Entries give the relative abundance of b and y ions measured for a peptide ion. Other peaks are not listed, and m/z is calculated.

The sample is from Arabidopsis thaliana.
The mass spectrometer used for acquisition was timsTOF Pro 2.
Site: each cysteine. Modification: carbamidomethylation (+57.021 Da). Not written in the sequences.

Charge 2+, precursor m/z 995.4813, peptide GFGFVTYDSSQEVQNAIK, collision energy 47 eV
mz: 1581.776 | y: 59.1 | assignment: y14 / mz: 1545.686 | y: 67.9 | assignment: b14 / mz: 1482.707 | y: 39.0 | assignment: y13 / mz: 1381.659 | y: 50.3 | assignment: y12 / mz: 1318.559 | y: 50.3 | assignment: b12 / mz: 1218.596 | y: 28.3 | assignment: y11
mz: 1103.569 | y: 43.4 | assignment: y10 / mz: 1016.537 | y: 61.0 | assignment: y9 / mz: 974.425 | y: 27.7 | assignment: b9 / mz: 929.505 | y: 49.0 | assignment: y8 / mz: 887.393 | y: 100.0 | assignment: b8 / mz: 801.446 | y: 37.7 | assignment: y7
mz: 772.366 | y: 47.2 | assignment: b7 / mz: 672.404 | y: 11.3 | assignment: y6 / mz: 609.303 | y: 53.5 | assignment: b6 / mz: 573.336 | y: 83.0 | assignment: y5 / mz: 508.255 | y: 38.4 | assignment: b5 / mz: 445.277 | y: 56.0 | assignment: y4
mz: 409.187 | y: 78.0 | assignment: b4 / mz: 262.119 | y: 18.9 | assignment: b3

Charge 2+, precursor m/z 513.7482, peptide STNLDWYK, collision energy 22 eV
mz: 939.457 | y: 28.3 | assignment: y7 / mz: 838.409 | y: 72.2 | assignment: y6 / mz: 724.366 | y: 48.5 | assignment: y5 / mz: 611.282 | y: 73.7 | assignment: y4 / mz: 496.255 | y: 100.0 | assignment: y3 / mz: 310.176 | y: 51.5 | assignment: y2

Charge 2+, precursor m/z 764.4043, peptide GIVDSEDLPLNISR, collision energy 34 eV
mz: 1357.696 | y: 20.6 | assignment: y12 / mz: 1258.627 | y: 26.0 | assignment: y11 / mz: 1153.573 | y: 40.7 | assignment: b11 / mz: 1143.600 | y: 51.5 | assignment: y10 / mz: 1056.568 | y: 20.6 | assignment: y9 / mz: 927.526 | y: 54.4 | assignment: y8
mz: 829.394 | y: 47.1 | assignment: b8 / mz: 812.499 | y: 45.1 | assignment: y7 / mz: 716.310 | y: 42.2 | assignment: b7 / mz: 699.415 | y: 100.0 | assignment: y6 / mz: 602.362 | y: 45.6 | assignment: y5 / mz: 601.283 | y: 43.1 | assignment: b6
mz: 472.240 | y: 10.8 | assignment: b5 / mz: 385.208 | y: 71.6 | assignment: b4 / mz: 375.235 | y: 57.4 | assignment: y3 / mz: 270.181 | y: 64.7 | assignment: b3

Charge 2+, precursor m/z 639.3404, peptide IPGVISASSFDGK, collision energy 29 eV
mz: 1074.547 | y: 6.8 | assignment: b11 / mz: 1067.537 | y: 54.5 | assignment: y11 / mz: 911.447 | y: 56.8 | assignment: y9 / mz: 798.363 | y: 56.1 | assignment: y8 / mz: 711.331 | y: 74.2 | assignment: y7 / mz: 640.294 | y: 59.1 | assignment: y6
mz: 319.161 | y: 100.0 | assignment: y3

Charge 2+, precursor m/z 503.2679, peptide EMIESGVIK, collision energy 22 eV
mz: 746.339 | y: 11.2 | assignment: b7 / mz: 745.445 | y: 66.4 | assignment: y7 / mz: 632.361 | y: 88.8 | assignment: y6 / mz: 503.319 | y: 100.0 | assignment: y5 / mz: 416.287 | y: 73.4 | assignment: y4

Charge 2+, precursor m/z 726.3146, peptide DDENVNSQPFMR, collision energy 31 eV
mz: 1092.526 | y: 36.4 | assignment: y9 / mz: 978.483 | y: 48.6 | assignment: y8 / mz: 902.349 | y: 27.5 | assignment: b8 / mz: 879.414 | y: 29.4 | assignment: y7 / mz: 774.290 | y: 26.8 | assignment: b7 / mz: 765.371 | y: 29.4 | assignment: y6
mz: 687.258 | y: 22.0 | assignment: b6 / mz: 678.339 | y: 27.5 | assignment: y5 / mz: 573.215 | y: 42.5 | assignment: b5 / mz: 550.281 | y: 100.0 | assignment: y4 / mz: 474.147 | y: 46.7 | assignment: b4 / mz: 360.104 | y: 35.5 | assignment: b3
mz: 231.061 | y: 2.9 | assignment: b2

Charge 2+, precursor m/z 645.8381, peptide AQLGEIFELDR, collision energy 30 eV
mz: 1091.573 | y: 86.6 | assignment: y9 / mz: 978.489 | y: 100.0 | assignment: y8 / mz: 921.468 | y: 44.5 | assignment: y7 / mz: 792.425 | y: 47.1 | assignment: y6 / mz: 679.341 | y: 63.0 | assignment: y5 / mz: 612.335 | y: 52.9 | assignment: b6
mz: 532.273 | y: 99.2 | assignment: y4 / mz: 499.251 | y: 63.0 | assignment: b5

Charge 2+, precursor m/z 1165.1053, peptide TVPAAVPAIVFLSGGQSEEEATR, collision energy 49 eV
mz: 1622.802 | y: 14.1 | assignment: y15 / mz: 1509.718 | y: 69.6 | assignment: y14 / mz: 1410.650 | y: 48.9 | assignment: y13 / mz: 1266.746 | y: 38.5 | assignment: b13 / mz: 1263.581 | y: 19.3 | assignment: y12 / mz: 1150.497 | y: 100.0 | assignment: y11
mz: 1006.444 | y: 34.8 | assignment: y9 / mz: 919.561 | y: 58.5 | assignment: b10 / mz: 821.364 | y: 39.3 | assignment: y7 / mz: 820.493 | y: 62.9 | assignment: b9 / mz: 734.332 | y: 21.5 | assignment: y6 / mz: 707.409 | y: 86.7 | assignment: b8
mz: 539.319 | y: 76.3 | assignment: b6 / mz: 476.246 | y: 19.3 | assignment: y4 / mz: 440.250 | y: 69.6 | assignment: b5

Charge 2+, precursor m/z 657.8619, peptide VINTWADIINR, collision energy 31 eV
mz: 1102.564 | y: 91.1 | assignment: y9 / mz: 988.521 | y: 8.0 | assignment: y8 / mz: 887.473 | y: 74.1 | assignment: y7 / mz: 800.394 | y: 28.6 | assignment: b7 / mz: 701.394 | y: 92.9 | assignment: y6 / mz: 685.367 | y: 70.6 | assignment: b6
mz: 630.357 | y: 100.0 | assignment: y5 / mz: 515.330 | y: 68.8 | assignment: y4 / mz: 402.246 | y: 92.9 | assignment: y3 / mz: 327.203 | y: 94.6 | assignment: b3